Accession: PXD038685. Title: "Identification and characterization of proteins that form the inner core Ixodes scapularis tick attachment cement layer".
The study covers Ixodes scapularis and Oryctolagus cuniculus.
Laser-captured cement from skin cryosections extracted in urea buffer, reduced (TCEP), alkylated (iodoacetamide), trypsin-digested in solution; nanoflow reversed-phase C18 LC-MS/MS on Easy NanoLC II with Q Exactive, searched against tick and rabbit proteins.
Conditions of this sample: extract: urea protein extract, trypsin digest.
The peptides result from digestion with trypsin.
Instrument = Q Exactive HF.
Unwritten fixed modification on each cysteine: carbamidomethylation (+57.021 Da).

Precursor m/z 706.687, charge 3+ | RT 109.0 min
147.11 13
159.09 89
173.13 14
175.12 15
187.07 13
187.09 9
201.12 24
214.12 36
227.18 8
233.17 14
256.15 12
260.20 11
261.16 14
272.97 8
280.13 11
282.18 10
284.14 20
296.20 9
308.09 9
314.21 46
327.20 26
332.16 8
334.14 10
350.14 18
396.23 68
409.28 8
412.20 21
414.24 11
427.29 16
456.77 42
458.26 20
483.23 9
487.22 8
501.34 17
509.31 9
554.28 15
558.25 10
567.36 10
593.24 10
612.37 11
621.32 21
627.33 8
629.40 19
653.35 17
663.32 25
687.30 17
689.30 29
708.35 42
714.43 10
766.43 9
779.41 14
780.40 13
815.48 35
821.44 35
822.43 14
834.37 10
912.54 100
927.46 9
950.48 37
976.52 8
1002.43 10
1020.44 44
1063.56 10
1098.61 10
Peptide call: DGKGEAEFGEWPWQAAVLK
Match confidence: 99%
Elemental formula: C98H140N24O29; Monoisotopic mass: 2117.0218 Da; Matched intensity: 40%; Backbone bonds with an ion: 11 of 18; Neutral mass: 2117.039 Da; Stretches of unproven order: D1-E5, G9-E10, A15-V17
Labelled peaks:
y1: 147.11
imm(W): 159.09
y2: 260.20
int EFG: 334.14
int PWQ: 412.20
y8(2+): 456.77
b5: 487.22
y5: 501.34
int PWQAA: 554.28
b6: 558.25
y6-17: 612.37
y6: 629.40
int PWQAAV: 653.35
b7: 687.30
y7: 815.48
b8: 834.37
y8: 912.54
b10-18: 1002.43
b10: 1020.44
y9: 1098.61
Likely also present: SDFLEISYPWR [z=2] - y1 175.12, b3 350.14, y3 458.26, y4 621.32, y5 708.35, y6 821.44, y7 950.48, y8 1063.56